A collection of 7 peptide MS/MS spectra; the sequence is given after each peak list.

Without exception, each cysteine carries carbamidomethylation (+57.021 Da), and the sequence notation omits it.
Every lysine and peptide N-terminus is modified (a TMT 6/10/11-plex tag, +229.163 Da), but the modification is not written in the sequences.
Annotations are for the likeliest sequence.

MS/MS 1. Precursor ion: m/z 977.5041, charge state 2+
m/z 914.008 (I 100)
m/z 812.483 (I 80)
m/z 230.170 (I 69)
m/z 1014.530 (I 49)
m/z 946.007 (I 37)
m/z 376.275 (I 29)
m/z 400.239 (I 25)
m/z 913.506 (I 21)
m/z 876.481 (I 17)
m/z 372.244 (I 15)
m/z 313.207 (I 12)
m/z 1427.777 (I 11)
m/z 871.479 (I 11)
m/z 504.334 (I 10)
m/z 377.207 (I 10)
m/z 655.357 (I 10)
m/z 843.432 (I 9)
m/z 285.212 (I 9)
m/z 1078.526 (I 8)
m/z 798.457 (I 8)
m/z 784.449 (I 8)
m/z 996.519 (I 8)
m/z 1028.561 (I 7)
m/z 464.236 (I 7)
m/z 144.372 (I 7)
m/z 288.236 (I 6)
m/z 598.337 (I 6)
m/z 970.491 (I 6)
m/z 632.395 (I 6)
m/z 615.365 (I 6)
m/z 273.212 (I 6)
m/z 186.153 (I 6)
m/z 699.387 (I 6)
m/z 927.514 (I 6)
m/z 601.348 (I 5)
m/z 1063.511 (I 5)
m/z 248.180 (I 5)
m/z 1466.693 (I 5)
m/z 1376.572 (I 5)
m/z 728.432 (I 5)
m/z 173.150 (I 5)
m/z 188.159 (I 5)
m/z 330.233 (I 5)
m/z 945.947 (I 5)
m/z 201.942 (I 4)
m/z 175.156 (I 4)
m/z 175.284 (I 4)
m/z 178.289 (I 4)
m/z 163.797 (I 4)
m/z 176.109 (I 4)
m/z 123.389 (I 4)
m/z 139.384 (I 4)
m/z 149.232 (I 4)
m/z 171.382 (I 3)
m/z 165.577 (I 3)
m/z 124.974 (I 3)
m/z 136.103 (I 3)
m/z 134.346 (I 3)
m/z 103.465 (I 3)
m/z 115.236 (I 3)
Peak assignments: 230.170 tag ion, 376.275 y1, 377.207 b1, 400.239 b2-64, 464.236 b2, 504.334 y2, 598.337 b4-64, 615.365 y3-17, 632.395 y3, 699.387 b5-64, 798.457 b6-64, 812.483 y5-64, 876.481 y5, 927.514 y6-64, 1014.530 b8-64, 1028.561 y7-64, 1078.526 b8
Sequence: M(+15.99)SPTTVTDPM(+15.99)QQK 90%
Formula: C76[13C]8H142N18[15N]2O28S2

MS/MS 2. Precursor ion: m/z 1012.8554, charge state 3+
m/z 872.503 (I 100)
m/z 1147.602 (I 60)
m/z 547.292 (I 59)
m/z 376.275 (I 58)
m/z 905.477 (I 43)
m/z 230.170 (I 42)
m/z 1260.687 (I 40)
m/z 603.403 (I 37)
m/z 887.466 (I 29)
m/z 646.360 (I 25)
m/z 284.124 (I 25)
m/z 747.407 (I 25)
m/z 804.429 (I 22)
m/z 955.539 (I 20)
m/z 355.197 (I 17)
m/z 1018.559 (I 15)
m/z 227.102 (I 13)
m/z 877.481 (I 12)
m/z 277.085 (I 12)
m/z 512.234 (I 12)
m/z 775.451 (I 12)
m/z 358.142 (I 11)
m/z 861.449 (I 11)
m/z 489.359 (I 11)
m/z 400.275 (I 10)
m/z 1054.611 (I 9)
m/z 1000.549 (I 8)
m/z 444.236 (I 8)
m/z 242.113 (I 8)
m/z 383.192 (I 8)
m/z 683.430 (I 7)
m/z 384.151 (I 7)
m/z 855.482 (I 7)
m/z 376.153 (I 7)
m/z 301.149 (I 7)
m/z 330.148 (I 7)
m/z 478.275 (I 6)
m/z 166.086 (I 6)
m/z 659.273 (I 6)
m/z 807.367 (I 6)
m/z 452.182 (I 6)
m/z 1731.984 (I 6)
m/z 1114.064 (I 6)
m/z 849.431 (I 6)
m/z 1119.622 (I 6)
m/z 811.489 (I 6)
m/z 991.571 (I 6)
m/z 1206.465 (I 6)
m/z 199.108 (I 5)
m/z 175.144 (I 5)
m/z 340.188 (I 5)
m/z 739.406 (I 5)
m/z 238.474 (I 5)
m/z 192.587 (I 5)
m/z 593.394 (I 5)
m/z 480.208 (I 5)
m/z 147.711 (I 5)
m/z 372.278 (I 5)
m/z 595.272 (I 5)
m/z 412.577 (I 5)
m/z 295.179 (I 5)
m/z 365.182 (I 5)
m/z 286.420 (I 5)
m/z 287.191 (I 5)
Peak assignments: 199.108 internal PE-28, 227.102 internal PE, 230.170 tag ion, 277.085 internal EM(+15.99), 284.124 internal PEG, 340.188 internal ELP, 358.142 internal VEM(+15.99)-18, 376.153 internal VEM(+15.99), 376.275 y1, 383.192 internal PEGV, 384.151 internal PGDN, 489.359 y2, 512.234 internal PEGVE, 547.292 b3, 603.403 y3, 646.360 b4, 659.273 internal PEGVEM(+15.99), 747.407 b5, 775.451 y5, 804.429 b6, 855.482 y6-17, 872.503 y6, 877.481 a7, 887.466 b7-18, 905.477 b7, 955.539 y7-64, 1000.549 b8-18, 1018.559 b8, 1054.611 y8-64, 1147.602 b9, 1260.687 b10
Sequence: TTDVTGTIELPEGVEM(+15.99)VM(+15.99)PGDNIK 99%
Formula: C124[13C]8H220N28[15N]2O46S2

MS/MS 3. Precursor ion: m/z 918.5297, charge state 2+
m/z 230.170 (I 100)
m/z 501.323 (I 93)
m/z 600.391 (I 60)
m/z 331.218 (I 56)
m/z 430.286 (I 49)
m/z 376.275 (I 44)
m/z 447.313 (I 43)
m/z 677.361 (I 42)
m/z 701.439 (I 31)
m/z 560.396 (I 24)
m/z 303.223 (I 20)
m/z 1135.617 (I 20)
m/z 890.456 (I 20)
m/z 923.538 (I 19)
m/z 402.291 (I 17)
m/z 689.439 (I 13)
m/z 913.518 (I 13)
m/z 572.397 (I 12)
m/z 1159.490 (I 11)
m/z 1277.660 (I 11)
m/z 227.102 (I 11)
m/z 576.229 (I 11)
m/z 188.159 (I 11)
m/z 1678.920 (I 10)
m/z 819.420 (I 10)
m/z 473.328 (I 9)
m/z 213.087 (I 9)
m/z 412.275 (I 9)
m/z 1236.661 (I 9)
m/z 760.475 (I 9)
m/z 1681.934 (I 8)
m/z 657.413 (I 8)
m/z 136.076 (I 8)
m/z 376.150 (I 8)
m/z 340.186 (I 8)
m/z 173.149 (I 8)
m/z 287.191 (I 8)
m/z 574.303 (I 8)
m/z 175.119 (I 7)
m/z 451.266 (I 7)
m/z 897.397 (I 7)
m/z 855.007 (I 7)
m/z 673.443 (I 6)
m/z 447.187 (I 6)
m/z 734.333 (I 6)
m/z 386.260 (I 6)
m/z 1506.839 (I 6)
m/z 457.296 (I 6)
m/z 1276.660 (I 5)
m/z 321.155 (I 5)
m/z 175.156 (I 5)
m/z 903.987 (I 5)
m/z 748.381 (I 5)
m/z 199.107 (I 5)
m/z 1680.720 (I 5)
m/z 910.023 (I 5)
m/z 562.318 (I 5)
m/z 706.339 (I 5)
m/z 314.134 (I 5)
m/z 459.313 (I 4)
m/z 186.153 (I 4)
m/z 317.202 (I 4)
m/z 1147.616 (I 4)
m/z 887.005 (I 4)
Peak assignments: 136.076 immonium Y, 199.107 internal TP, 213.087 internal PD, 230.170 tag ion, 303.223 a1, 314.134 internal TPD, 331.218 b1, 376.150 internal PDY, 376.275 y1, 402.291 a2, 412.275 b2-18, 430.286 b2, 447.187 internal PDYA, 447.313 y2, 473.328 a3, 501.323 b3, 560.396 y3, 572.397 a4, 576.229 internal PDYAE, 600.391 b4, 673.443 a5, 689.439 y4, 701.439 b5, 760.475 y5, 910.023 prec-17^2, 913.518 b7, 923.538 y6, 1135.617 y8, 1147.616 b9, 1236.661 y9, 1276.660 b10
Sequence: TVAVTPDYAEIAK 99%
Formula: C78[13C]8H140N16[15N]2O25

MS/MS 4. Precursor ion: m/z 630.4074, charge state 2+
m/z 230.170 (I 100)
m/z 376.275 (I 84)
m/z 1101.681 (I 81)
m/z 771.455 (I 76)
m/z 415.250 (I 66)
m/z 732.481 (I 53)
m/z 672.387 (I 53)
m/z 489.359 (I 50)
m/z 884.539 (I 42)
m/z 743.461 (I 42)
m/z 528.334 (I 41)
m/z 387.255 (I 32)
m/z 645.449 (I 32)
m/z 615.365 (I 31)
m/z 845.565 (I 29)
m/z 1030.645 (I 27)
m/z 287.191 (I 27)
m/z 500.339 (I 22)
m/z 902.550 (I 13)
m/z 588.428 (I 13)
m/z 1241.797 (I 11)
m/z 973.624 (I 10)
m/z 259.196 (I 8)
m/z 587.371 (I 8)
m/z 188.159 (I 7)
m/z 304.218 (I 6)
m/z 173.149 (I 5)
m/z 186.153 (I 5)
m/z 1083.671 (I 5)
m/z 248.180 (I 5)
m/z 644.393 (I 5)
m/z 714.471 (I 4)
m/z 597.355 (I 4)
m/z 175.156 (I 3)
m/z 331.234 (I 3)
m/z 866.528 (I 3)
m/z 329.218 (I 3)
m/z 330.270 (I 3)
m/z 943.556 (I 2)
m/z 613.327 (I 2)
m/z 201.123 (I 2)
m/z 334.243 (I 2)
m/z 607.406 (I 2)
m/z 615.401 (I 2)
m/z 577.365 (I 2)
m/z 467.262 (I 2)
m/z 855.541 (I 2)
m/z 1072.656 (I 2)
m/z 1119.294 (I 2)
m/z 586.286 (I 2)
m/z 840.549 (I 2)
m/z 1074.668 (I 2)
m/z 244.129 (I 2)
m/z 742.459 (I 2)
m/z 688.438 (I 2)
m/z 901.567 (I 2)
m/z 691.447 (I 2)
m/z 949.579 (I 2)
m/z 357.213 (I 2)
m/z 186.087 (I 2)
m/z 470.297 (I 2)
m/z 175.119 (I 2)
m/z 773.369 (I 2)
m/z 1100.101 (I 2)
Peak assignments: 201.123 internal LS, 230.170 tag ion, 244.129 internal SGV, 259.196 a1, 287.191 b1, 357.213 internal LSGV, 376.275 y1, 387.255 a2, 415.250 b2, 489.359 y2, 500.339 a3, 528.334 b3, 587.371 a4, 588.428 y3, 597.355 b4-18, 615.365 b4, 644.393 a5, 645.449 y4, 672.387 b5, 714.471 y5-18, 732.481 y5, 743.461 a6, 771.455 b6, 845.565 y6, 866.528 b7-18, 884.539 b7, 973.624 y7
Sequence: GQLSGVIK 99%
Formula: C51[13C]8H104N12[15N]2O15

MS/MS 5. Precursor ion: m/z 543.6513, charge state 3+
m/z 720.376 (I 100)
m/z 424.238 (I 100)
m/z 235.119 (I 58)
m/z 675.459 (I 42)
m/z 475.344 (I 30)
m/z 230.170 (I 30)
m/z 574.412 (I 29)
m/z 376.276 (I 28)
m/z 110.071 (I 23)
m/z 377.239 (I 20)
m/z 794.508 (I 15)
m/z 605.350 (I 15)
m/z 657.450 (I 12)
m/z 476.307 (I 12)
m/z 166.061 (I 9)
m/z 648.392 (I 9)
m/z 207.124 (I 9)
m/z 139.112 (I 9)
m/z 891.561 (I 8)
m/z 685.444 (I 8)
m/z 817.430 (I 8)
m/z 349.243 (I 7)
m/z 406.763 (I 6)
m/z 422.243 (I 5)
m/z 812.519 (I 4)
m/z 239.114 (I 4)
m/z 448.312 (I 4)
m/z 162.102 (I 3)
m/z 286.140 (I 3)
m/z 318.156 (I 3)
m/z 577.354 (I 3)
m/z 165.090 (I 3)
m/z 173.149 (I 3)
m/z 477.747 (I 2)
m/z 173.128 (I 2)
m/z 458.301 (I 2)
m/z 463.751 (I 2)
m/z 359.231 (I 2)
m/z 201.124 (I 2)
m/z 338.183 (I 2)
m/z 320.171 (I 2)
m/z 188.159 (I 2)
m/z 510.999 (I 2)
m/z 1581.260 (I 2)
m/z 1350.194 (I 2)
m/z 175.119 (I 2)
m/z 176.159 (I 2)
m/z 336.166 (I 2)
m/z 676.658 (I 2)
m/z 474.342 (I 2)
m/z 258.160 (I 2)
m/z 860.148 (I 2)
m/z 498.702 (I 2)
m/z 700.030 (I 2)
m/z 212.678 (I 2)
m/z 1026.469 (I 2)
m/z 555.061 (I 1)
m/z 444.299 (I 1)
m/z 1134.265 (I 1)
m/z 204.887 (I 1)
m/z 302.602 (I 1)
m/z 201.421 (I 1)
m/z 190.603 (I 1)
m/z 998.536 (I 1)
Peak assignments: 110.071 immonium H, 173.128 internal TV-28, 201.124 internal TV, 207.124 internal PH-28, 230.170 tag ion, 235.119 internal PH, 239.114 internal HT, 318.156 internal PHT-18, 320.171 internal HTV-18, 336.166 internal PHT, 338.183 internal HTV, 349.243 a1, 376.276 y1, 377.239 b1, 406.763 y5^2, 448.312 a2, 458.301 b2-18, 475.344 y2, 476.307 b2, 477.747 b6^2, 574.412 y3, 577.354 a3, 605.350 b3, 657.450 y4-18, 675.459 y4, 720.376 b4, 794.508 y5-18, 812.519 y5, 817.430 b5, 891.561 y6-18
Sequence: FVEDPHTVVK 99%
Formula: C70[13C]8H123N15[15N]2O20

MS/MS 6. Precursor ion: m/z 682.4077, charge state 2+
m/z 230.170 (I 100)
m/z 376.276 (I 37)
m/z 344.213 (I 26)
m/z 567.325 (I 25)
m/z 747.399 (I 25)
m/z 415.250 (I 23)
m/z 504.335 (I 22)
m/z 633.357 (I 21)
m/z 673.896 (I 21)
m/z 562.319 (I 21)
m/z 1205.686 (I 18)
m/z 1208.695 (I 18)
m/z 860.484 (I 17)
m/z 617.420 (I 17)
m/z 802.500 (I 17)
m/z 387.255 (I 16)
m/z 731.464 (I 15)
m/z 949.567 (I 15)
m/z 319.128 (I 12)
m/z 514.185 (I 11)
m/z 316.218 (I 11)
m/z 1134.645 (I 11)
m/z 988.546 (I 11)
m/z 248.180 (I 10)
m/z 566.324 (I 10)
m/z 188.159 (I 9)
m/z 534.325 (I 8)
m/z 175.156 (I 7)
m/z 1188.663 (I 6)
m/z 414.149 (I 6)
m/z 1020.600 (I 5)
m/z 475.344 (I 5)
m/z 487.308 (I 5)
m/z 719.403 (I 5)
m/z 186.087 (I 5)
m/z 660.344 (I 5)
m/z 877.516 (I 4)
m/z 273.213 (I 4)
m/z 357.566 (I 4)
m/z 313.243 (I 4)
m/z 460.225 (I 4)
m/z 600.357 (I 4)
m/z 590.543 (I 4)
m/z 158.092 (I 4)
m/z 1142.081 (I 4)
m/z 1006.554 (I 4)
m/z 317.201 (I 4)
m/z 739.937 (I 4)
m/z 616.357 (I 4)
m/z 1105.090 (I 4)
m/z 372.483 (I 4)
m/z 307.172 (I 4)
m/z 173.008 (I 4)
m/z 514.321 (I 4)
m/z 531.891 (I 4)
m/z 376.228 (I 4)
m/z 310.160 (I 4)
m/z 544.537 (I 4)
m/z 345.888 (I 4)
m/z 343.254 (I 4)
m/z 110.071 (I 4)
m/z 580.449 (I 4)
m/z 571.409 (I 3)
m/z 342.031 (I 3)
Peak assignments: 158.092 internal AN-28, 186.087 internal AN, 230.170 tag ion, 316.218 a1, 344.213 b1, 376.276 y1, 387.255 a2, 415.250 b2, 487.308 y2-17, 504.335 y2, 534.325 a3, 562.319 b3, 617.420 y3, 633.357 b4, 673.896 prec-17^2, 719.403 a5, 731.464 y4, 747.399 b5, 802.500 y5, 860.484 b6, 949.567 y6, 988.546 b7, 1020.600 y7
Sequence: NAFANLQK 99%
Formula: C56[13C]8H104N14[15N]2O16

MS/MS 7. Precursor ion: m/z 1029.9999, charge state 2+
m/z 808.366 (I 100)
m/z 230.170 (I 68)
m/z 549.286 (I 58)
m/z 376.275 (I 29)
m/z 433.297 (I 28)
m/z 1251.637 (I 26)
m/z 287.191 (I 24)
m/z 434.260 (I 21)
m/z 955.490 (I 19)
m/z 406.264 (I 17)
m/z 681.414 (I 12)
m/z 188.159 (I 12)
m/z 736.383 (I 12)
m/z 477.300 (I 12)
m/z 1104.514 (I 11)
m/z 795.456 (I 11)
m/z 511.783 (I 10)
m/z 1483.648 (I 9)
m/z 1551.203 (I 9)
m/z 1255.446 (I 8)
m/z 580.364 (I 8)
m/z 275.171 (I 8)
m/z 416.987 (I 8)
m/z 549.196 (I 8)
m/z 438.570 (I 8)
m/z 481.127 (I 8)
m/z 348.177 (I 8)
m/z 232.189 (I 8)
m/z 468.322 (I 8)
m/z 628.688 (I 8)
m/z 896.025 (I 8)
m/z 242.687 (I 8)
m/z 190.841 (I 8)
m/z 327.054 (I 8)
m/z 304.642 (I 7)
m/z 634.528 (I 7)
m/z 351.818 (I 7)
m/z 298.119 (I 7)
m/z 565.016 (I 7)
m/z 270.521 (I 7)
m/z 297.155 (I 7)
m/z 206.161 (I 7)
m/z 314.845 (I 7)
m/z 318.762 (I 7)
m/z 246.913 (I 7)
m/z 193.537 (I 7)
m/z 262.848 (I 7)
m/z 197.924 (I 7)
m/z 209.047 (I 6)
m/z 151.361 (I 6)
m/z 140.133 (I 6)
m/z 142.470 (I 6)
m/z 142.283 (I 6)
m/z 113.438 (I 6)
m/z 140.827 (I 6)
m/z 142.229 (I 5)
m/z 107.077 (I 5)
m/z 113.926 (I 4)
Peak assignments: 230.170 tag ion, 287.191 b1, 297.155 internal PAQ, 376.275 y1, 406.264 a2, 433.297 y2, 434.260 b2, 549.286 b3, 580.364 y3, 681.414 y4, 795.456 y5, 808.366 b6, 955.490 y6, 1104.514 b9, 1251.637 y9
Sequence: GFDSGDPAQCNTFGK 99%
Formula: C83[13C]8H137N21[15N]2O29S

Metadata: The digest was prepared with trypsin. For these measurements the instrument was Orbitrap Fusion Lumos.